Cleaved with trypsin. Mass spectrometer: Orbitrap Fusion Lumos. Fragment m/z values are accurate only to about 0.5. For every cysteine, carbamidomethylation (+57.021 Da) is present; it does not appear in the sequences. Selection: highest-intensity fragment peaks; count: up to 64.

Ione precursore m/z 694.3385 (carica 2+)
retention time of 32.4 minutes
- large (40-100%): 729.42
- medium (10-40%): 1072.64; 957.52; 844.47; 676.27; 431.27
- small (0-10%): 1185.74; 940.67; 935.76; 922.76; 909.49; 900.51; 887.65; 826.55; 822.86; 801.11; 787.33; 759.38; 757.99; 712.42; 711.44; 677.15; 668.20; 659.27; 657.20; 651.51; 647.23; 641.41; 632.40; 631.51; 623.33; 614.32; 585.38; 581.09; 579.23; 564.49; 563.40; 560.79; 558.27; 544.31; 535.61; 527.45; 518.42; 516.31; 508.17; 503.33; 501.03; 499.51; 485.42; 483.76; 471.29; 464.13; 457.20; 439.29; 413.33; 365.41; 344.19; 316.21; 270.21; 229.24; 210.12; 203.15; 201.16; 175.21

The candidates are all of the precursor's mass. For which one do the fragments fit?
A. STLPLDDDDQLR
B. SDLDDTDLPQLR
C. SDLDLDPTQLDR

SDLDLDPTQLDR, labeled C.

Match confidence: 0.99
Peak annotations:
mz,ion
729.42,y6
844.47,y7
1072.64,y9
957.52,y8
431.27,b4
544.31,b5
516.31,a5
711.44,y6-H2O
659.27,b6
203.15,b2
826.55,y7-H2O
1185.74,y10
316.21,b3
641.41,b6-H2O
632.40,y5
614.32,y5-H2O